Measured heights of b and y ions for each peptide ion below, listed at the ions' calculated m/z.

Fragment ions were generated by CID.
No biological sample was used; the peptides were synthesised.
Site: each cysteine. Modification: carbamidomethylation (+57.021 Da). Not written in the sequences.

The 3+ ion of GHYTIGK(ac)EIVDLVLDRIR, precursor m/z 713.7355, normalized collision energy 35
'222.66' '4' "y3^2"
'358.15' '8' "b3"
'442.79' '6' "y7^2"
'444.30' '4' "y3"
'459.20' '3' "b4"
'572.28' '4' "b5"
'606.38' '2' "y10^2"
'628.32' '3' "b11^2"
'629.30' '2' "b6"
'670.90' '2' "y11^2"
'672.42' '1' "y5"
'755.95' '2' "y12^2"
'784.46' '34' "y13^2"
'799.41' '1' "b7"
'841.00' '15' "y14^2"
'884.57' '4' "y7"
'891.53' '45' "y15^2"
'926.50' '1' "b16^2"
'973.06' '100' "y16^2"
'983.04' '2' "b17^2"
'1255.63' '2' "b11"

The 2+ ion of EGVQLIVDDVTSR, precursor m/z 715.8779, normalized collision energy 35
'262.15' '6' "y2"
'286.14' '3' "b3"
'363.20' '10' "y3"
'396.20' '14' "y7^2"
'414.20' '6' "b4"
'452.74' '3' "y8^2"
'462.27' '6' "y4"
'509.28' '34' "y9^2"
'527.28' '19' "b5"
'573.31' '15' "y10^2"
'577.29' '16' "y5"
'622.85' '41' "y11^2"
'640.37' '25' "b6"
'651.36' '13' "y12^2"
'692.32' '95' "y6"
'739.43' '9' "b7"
'791.39' '100' "y7"
'854.46' '6' "b8"
'904.47' '61' "y8"
'969.49' '4' "b9"
'1017.56' '24' "y9"
'1068.56' '5' "b10"
'1145.62' '8' "y10"
'1169.60' '5' "b11"
'1256.64' '8' "b12"

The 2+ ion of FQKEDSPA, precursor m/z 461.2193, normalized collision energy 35
'187.11' '53' "y2"
'274.14' '14' "y3"
'276.13' '43' "b2"
'324.65' '1' "b5^2"
'368.17' '1' "b6^2"
'387.69' '9' "y7^2"
'389.17' '2' "y4"
'404.23' '5' "b3"
'416.70' '31' "b7^2"
'518.21' '2' "y5"
'533.27' '4' "b4"
'646.30' '100' "y6"
'648.30' '17' "b5"
'735.33' '62' "b6"
'774.36' '6' "y7"

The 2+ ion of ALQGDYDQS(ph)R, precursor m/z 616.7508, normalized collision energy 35
'185.13' '4' "b2"
'313.19' '14' "b3"
'342.12' '5' "y2"
'370.21' '5' "b4"
'460.66' '1' "y7^2"
'470.18' '6' "y3"
'485.24' '12' "b5"
'524.69' '100' "y8^2"
'581.23' '11' "y9^2"
'585.20' '27' "y4"
'648.30' '6' "b6"
'748.27' '17' "y5"
'763.33' '6' "b7"
'863.29' '12' "y6"
'891.38' '3' "b8"
'920.31' '70' "y7"
'1048.37' '3' "y8"

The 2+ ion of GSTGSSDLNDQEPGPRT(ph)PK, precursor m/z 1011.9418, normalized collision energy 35
'390.16' '4' "b5"
'425.18' '2' "y3"
'477.19' '4' "b6"
'545.26' '4' "y9^2"
'581.28' '2' "y4"
'592.22' '9' "b7"
'602.77' '2' "y10^2"
'659.79' '5' "y11^2"
'678.33' '8' "y5"
'705.30' '9' "b8"
'716.34' '34' "y12^2"
'735.35' '33' "y6"
'773.85' '8' "y13^2"
'799.86' '2' "b16^2"
'817.36' '9' "y14^2"
'819.35' '8' "b9"
'832.41' '100' "y7"
'860.88' '7' "y15^2"
'889.39' '18' "y16^2"
'890.36' '27' "b17^2"
'934.37' '75' "b10"
'938.89' '4' "b18^2"
'939.92' '30' "y17^2"
'961.45' '13' "y8"
'983.43' '6' "y18^2"
'1062.43' '6' "b11"
'1089.51' '27' "y9"
'1191.48' '34' "b12"
'1204.54' '9' "y10"
'1288.53' '3' "b13"
'1318.58' '9' "y11"
'1345.55' '5' "b14"
'1431.66' '17' "y12"
'1546.69' '2' "y13"
'1598.70' '9' "b16"
'1779.72' '45' "b17"

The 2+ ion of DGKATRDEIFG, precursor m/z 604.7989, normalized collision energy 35
'223.11' '18' "y2"
'301.15' '4' "b3"
'315.17' '1' "b6^2"
'336.19' '4' "y3"
'368.68' '1' "y6^2"
'372.19' '13' "b4"
'372.69' '4' "b7^2"
'419.21' '3' "y7^2"
'437.21' '15' "b8^2"
'465.23' '4' "y4"
'473.24' '10' "b5"
'493.75' '72' "b9^2"
'518.77' '17' "y9^2"
'547.29' '85' "y10^2"
'567.28' '100' "b10^2"
'580.26' '6' "y5"
'629.34' '11' "b6"
'736.36' '7' "y6"
'744.36' '11' "b7"
'837.41' '21' "y7"
'873.41' '14' "b8"
'908.45' '38' "y8"
'986.49' '46' "b9"
'1036.54' '1' "y9"

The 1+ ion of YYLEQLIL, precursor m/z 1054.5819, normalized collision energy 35
'440.22' '3' "b3"
'486.33' '2' "y4"
'569.26' '4' "b4"
'697.32' '7' "b5"
'728.46' '2' "y6"
'810.40' '51' "b6"
'923.49' '100' "b7"

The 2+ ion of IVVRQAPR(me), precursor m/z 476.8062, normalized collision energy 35
'189.13' '12' "y1"
'213.16' '26' "b2"
'286.19' '19' "y2"
'312.23' '7' "b3"
'321.20' '3' "y5^2"
'334.22' '3' "b6^2"
'357.22' '16' "y3"
'370.73' '13' "y6^2"
'382.74' '3' "b7^2"
'420.26' '7' "y7^2"
'468.33' '100' "b4"
'485.28' '26' "y4"
'596.39' '10' "b5"
'641.38' '2' "y5"
'667.42' '47' "b6"
'740.45' '4' "y6"
'764.48' '15' "b7"

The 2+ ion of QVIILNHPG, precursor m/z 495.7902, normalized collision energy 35
'173.09' '4' "y2"
'228.13' '9' "b2"
'310.15' '6' "y3"
'325.68' '7' "y6^2"
'341.22' '8' "b3"
'382.23' '7' "y7^2"
'409.75' '24' "b7^2"
'424.19' '42' "y4"
'454.30' '5' "b4"
'458.27' '2' "b8^2"
'537.28' '100' "y5"
'567.39' '3' "b5"
'650.36' '36' "y6"
'681.43' '2' "b6"
'763.45' '35' "y7"
'818.49' '3' "b7"

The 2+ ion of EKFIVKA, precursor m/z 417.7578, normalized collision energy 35
'218.15' '39' "y2"
'258.14' '10' "b2"
'259.65' '2' "b4^2"
'289.19' '8' "y5^2"
'309.19' '1' "b5^2"
'317.22' '58' "y3"
'353.24' '48' "y6^2"
'373.23' '57' "b6^2"
'405.21' '20' "b3"
'430.30' '33' "y4"
'518.30' '6' "b4"
'577.37' '100' "y5"
'617.37' '21' "b5"
'705.47' '1' "y6"
'745.46' '11' "b6"

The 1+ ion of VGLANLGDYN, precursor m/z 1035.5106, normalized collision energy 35
'455.26' '7' "b5"
'468.17' '1' "y4"
'568.35' '24' "b6"
'581.26' '18' "y5"
'625.37' '5' "b7"
'695.30' '27' "y6"
'740.39' '59' "b8"
'766.34' '13' "y7"
'879.42' '7' "y8"
'903.46' '100' "b9"
'936.44' '3' "y9"